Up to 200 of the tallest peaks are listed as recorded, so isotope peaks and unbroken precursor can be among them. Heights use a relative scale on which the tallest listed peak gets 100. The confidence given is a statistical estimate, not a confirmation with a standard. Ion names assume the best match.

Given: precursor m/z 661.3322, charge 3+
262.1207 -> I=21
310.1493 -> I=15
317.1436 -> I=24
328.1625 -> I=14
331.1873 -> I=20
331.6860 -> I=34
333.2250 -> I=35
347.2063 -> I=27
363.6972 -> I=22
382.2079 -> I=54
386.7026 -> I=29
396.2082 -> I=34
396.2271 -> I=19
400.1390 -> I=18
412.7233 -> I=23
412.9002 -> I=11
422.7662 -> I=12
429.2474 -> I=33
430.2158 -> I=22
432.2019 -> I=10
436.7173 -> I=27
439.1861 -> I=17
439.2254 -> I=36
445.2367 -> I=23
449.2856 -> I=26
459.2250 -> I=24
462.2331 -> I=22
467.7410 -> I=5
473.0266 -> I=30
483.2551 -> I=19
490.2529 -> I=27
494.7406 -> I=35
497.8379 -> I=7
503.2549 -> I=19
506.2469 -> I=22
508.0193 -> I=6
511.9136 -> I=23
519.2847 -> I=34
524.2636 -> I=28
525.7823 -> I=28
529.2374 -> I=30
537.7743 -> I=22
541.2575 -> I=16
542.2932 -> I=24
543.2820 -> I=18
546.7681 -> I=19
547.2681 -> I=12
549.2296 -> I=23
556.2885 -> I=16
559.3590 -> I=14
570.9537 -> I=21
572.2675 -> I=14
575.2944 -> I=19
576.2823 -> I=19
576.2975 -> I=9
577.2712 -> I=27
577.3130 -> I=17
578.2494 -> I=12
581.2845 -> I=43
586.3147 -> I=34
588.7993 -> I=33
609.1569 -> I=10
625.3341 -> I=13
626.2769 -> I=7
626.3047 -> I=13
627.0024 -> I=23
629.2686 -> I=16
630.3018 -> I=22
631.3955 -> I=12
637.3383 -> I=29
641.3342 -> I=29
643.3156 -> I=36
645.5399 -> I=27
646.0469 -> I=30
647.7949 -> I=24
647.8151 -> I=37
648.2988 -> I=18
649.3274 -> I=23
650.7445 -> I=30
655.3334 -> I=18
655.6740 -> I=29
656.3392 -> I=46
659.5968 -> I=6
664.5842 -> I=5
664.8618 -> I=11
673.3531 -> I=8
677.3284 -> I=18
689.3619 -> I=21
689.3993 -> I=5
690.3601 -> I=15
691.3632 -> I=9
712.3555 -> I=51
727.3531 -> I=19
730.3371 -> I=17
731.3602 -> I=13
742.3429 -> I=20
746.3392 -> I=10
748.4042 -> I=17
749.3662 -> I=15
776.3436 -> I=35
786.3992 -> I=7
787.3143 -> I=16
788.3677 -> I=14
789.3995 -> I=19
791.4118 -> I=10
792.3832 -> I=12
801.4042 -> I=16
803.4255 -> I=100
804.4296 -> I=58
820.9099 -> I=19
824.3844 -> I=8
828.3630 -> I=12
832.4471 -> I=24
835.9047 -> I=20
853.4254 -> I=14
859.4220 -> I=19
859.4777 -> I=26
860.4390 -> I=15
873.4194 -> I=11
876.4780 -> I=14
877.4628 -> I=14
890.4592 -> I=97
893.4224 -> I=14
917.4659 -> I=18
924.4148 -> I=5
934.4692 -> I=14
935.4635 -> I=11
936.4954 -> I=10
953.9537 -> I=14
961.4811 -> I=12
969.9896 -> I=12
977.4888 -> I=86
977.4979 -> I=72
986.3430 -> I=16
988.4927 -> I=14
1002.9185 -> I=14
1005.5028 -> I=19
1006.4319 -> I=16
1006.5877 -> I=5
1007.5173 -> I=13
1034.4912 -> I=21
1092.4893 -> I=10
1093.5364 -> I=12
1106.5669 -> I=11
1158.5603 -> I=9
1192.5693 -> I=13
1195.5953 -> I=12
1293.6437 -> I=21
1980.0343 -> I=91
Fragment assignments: 317.14 TSGA internal, 328.16 QQA internal, 386.70 b7-H2O(2+), 429.25 y4-H2O, 430.22 b8-H2O(2+), 439.23 b8(2+), 459.23 b9-NH3(2+), 462.23 b4, 467.74 b9(2+), 494.74 b10-NH3(2+), 503.25 b10(2+), 537.77 b11-H2O(2+), 546.77 b11(2+), 547.27 b11(2+)+i, 576.28 b5, 581.28 b12-H2O(2+), 647.79 b13(2+), 648.30 b13(2+)+i, 655.33 prec-H2O(3+), 655.67 prec-H2O(3+)+i, 689.36 b6, 690.36 b6+i, 691.36 b6+2i, 786.40 y7-NH3, 803.43 y7, 804.43 y7+i, 859.42 b8-H2O, 873.42 y8-NH3, 890.46 y8, 934.47 b9, 977.49 y9, 1005.50 b10, 1192.57 y12, 1293.64 y13
First choice: FGKENITSGASSDIQQATK
Match confidence: confident, 99%
Other possibilities: none close
Modified residues: none
Molecular formula: C83H136N24O32
Theoretical neutral mass: 1980.9752 Da
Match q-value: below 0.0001
Organism: Brucella abortus
Precursor neutral mass: 1980.975 Da
Order not fixed by the main ion series: F1-E4, I14-K19

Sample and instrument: Sample organism: Brucella abortus. Conditions of this sample: material: cell lysate; extract: Strep-tag affinity pull-down of MpcA (MagStrep XT beads). The protease here was trypsin. Instrument used: timsTOF Pro.